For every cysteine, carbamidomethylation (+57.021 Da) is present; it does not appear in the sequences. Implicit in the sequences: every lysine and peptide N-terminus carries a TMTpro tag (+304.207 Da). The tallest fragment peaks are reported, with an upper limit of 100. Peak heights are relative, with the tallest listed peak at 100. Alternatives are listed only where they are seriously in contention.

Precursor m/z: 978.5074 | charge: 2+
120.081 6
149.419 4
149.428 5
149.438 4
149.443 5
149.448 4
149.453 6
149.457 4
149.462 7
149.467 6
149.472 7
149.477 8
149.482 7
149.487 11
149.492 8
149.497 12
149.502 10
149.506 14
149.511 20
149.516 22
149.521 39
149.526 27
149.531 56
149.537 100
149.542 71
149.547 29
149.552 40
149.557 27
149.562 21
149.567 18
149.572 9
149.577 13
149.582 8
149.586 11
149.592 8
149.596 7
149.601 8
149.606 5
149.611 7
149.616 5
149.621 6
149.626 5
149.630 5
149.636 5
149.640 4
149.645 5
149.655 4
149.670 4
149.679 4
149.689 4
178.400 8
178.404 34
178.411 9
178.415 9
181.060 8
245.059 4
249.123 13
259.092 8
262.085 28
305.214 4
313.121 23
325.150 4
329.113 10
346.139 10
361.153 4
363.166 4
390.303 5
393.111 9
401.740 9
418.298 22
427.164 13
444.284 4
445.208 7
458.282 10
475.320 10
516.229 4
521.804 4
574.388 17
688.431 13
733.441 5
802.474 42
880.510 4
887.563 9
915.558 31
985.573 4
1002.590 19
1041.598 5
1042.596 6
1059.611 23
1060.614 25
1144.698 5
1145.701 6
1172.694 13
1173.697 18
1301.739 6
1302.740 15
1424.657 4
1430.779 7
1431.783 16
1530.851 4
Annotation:
y2 +M[Oxidation]F: 313.121
y3 +N: 427.164
b1 +L: 418.298
b2 +G: 475.320
b3 +V: 574.388
b4 +N: 688.431
b5 +N: 802.474
b6 +I: 915.558
b7 +S: 1002.590
b8 +G: 1059.611
b9 +I: 1172.694
b10 +E: 1301.739
b11 +E: 1430.779
y2-64: 249.123
y3-64: 363.166
b8-18: 1041.598
a1: 390.303
a6: 887.563
a9: 1144.698
int(VNM[Oxidation]): 361.153
immonium F: 120.081
intact tag: 305.214
b8-18 M+1: 1042.596
b8 M+1: 1060.614
a9 M+1: 1145.701
b9 M+1: 1173.697
Peptide call: LGVNNISGIEEVNM[Oxidation]F, probability 99%
Mods: oxidation on M14
Chemical formula: C79[13C]7H139N19[15N]2O28S
Bond coverage: 13 of 14
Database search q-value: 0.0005
Protein: Transcription factor BTF3 (BTF3, P20290)
Residues: 95-109
Measured neutral mass: 1955.000 Da
Peptide ends: one end was not made by the enzyme
Stretches of unproven order: M14-F15

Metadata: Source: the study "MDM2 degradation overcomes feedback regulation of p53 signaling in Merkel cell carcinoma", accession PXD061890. This sample is of Homo sapiens origin. The sample was digested using trypsin. Run on Orbitrap Fusion Lumos, fragmented with HCD.